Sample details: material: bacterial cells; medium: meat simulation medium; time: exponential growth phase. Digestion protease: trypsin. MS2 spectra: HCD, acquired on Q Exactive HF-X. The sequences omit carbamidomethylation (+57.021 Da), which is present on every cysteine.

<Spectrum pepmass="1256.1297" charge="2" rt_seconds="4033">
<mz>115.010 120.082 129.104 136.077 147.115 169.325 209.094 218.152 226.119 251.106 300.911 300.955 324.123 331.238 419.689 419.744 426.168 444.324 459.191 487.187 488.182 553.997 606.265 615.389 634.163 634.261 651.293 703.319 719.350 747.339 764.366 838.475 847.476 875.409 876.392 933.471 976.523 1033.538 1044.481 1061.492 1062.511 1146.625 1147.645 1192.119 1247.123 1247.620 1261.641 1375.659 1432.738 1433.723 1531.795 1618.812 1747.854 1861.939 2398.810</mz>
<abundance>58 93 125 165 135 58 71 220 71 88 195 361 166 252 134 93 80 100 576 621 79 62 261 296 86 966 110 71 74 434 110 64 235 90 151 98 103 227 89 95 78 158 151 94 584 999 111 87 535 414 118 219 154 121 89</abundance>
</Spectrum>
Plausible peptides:
* QPDYFLESVGDNLGETMGNIIAK (99%)
Elemental formula: C110H171N27O38S
Monoisotopic mass: 2510.1999 Da
Mass error: +17.9 ppm
Bond coverage: 15 of 22
Protein: UDP-N-acetylglucosamine 2-epimerase (Non-hydrolyzing) (wecB, A0AAW9JSX2)
Position in protein: 57-79
Taxon: Carnobacterium maltaromaticum
Precursor neutral mass: 2510.245 Da
Peaks accounted for: 120.082 = imm F, 129.104 = y1-H2O, 136.077 = imm Y, 147.115 = y1, 209.094 = b2-NH3, 218.152 = y2, 226.119 = b2, 324.123 = b3-NH3, 331.238 = y3, 426.168 = internal DYF, 444.324 = y4, 487.187 = b4-NH3, 615.389 = y6, 634.261 = b5-NH3, 651.293 = b5, 747.339 = b6-NH3, 764.366 = b6, 847.476 = y8, 875.409 = b7-H2O, 876.392 = b7-NH3, 976.523 = y9, 1033.538 = y10, 1061.492 = b9-H2O, 1146.625 = y11, 1247.123 = precursor-H2O++, 1247.620 = precursor-NH3++, 1432.738 = y14, 1531.795 = y15, 1618.812 = y16, 1747.854 = y17